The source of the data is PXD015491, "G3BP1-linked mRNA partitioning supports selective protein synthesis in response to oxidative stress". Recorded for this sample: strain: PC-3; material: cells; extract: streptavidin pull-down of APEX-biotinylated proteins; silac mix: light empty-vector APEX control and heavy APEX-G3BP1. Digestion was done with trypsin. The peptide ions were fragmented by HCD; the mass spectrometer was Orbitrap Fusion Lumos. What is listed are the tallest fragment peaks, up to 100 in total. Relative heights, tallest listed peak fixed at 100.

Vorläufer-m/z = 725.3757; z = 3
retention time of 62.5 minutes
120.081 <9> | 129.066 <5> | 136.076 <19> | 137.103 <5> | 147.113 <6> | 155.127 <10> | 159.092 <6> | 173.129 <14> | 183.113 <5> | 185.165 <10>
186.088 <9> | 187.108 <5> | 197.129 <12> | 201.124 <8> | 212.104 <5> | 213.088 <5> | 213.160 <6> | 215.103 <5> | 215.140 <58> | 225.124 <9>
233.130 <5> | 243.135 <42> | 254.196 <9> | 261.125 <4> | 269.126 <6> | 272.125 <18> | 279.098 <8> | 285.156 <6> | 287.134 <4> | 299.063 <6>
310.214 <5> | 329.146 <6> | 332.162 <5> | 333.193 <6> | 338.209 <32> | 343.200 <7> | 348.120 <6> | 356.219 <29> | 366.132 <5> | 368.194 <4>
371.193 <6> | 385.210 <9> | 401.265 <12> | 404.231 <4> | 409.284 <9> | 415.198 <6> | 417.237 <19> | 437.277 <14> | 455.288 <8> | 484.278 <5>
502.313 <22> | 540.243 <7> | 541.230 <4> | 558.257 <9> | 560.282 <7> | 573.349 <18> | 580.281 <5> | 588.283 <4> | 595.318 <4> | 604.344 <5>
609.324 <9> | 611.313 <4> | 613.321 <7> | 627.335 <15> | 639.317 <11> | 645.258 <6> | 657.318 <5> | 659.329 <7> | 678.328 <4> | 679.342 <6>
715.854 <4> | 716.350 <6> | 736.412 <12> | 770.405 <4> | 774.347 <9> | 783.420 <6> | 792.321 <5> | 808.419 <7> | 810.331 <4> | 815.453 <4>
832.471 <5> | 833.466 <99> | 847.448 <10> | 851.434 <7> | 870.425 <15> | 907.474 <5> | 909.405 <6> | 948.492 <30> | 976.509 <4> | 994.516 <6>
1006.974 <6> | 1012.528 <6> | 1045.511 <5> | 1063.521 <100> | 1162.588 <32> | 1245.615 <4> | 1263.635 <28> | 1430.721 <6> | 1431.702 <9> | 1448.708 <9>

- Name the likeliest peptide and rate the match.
  EILVGDVGQTVDDPYATFVK[Label:13C(6)15N(2)]
Probability correct: 0.99

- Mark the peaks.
    120.08 immonium F
  136.08 immonium Y
  155.13 y1
  173.13 internal TV-CO
  183.11 internal TV-H2O
  185.17 internal LV-CO
  186.09 internal GQ
  187.11 internal DV-CO
  201.12 internal TV
  213.09 internal DP
  213.16 internal LV
  215.10 internal DV
  215.14 a2
  225.12 b2-H2O
  233.13 internal PY-CO
  243.14 b2
  254.20 y2
  261.13 internal PY
  269.13 internal GQT-H2O
  272.13 internal VGD
  285.16 internal VGQ
  287.13 internal GQT
  329.15 internal GDVG
  332.16 internal PYA
  338.21 b3-H2O
  356.22 b3
  371.19 internal VGDV
  385.21 internal LVGD
  401.27 y3
  417.24 y7^2+
  437.28 b4-H2O
  455.29 b4
  502.31 y4
  573.35 y5
  580.28 internal PYATF
  609.32 b6-H2O
  627.34 b6
  679.34 internal PYATFV
  715.85 y13-H2O^2+
  716.35 y13-NH3^2+
  736.41 y6
  783.42 b8
  815.45 y7-H2O
  833.47 y7
  948.49 y8
  994.52 b10-H2O
  1012.53 b10
  1045.51 y9-H2O
  1063.52 y9
  1162.59 y10
  1263.64 y11
  1431.70 y13-NH3
  1448.71 y13